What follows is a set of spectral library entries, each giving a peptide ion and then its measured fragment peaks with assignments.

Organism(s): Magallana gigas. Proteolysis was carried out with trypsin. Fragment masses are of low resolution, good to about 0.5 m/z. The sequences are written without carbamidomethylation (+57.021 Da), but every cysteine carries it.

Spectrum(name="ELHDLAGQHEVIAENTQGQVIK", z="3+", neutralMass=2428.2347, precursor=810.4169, mzs=np.array([798.93,615.44,1142.60,606.42,1087.57,730.06,672.07,1085.74,662.91,771.96,763.09,903.40,1133.18,1016.50,1076.74,565.85,1141.89,1200.64,556.82,887.47,698.62,1017.48,1088.51,544.31,707.20,876.12,1078.47,708.05,677.78,724.27,1025.63,664.08,793.42,911.60,1036.13,943.59,1201.60,1086.95,934.52,616.27,1094.18,1143.54,679.35,792.16,773.50,1134.21,888.48,673.23,1026.83,724.99,756.43,912.52,712.64,608.30,564.73,783.44,801.07,829.03,761.68,774.43,870.46,792.80,478.29,763.97]), intensities=np.array([100,38,26,26,22,22,22,20,19,19,17,17,17,15,15,14,14,14,14,14,13,13,13,13,12,12,11,11,11,11,10,10,10,10,10,9,9,9,9,8,8,8,8,8,7,7,7,7,7,7,6,6,6,6,6,6,6,6,6,5,5,5,5,5]), ion=["","b11^2+","","b11-18^2+","y10","","b12^2+","b20^2+","b12-18^2+","b14^2+","","","b21-18^2+","y9","","b10^2+","","y11","","y8","","","y10 isotope","y5","","y16^2+","","","","","y19^2+","","","y17^2+","b19^2+","b17^2+","y11 isotope","","b17-18^2+","","y20^2+","","b6","","y7","","y8 isotope","","","","y7-17","","","b5","","y14^2+","","b15^2+","","","","","",""])
How sure: firm, 99%

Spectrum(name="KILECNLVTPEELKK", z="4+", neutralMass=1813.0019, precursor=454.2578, mzs=np.array([472.45,422.65,436.45,630.43,694.40,444.91,614.41,423.38,463.50,586.07,445.86,477.38,529.44,758.44,307.79,631.45,473.30,249.24,277.26,695.38,528.77,427.63,372.38,693.39,379.68,213.19,295.27,267.24,413.95,448.21,743.47,397.40,185.17,487.47,621.34,485.68,644.35,437.35,517.32,355.41,288.31,759.42,442.31,486.46,447.60,390.31,315.44,322.77,519.49,625.28,389.19,391.23,417.40,489.29,564.99,426.34,586.96,484.36,611.41,566.05,381.35,433.44,512.30,418.46]), intensities=np.array([100,57,35,18,17,16,15,14,12,12,12,9,8,8,8,8,7,7,7,7,7,6,6,6,6,5,5,5,4,4,4,4,4,4,4,4,4,4,4,3,3,3,3,3,3,3,3,3,3,3,3,2,2,2,2,2,2,2,2,2,2,2,2,2]), ion=["y8^2+","y7^2+","b7^2+","","","","","","y8-18^2+","y10^2+","","","","b6","","","","","","","","","","","","","","","","","y6","","","","","","b5","","y4","b3","","b6 isotope","","","","","","","","","","","","","","","","b4","","","","","",""])
How sure: firm, 98%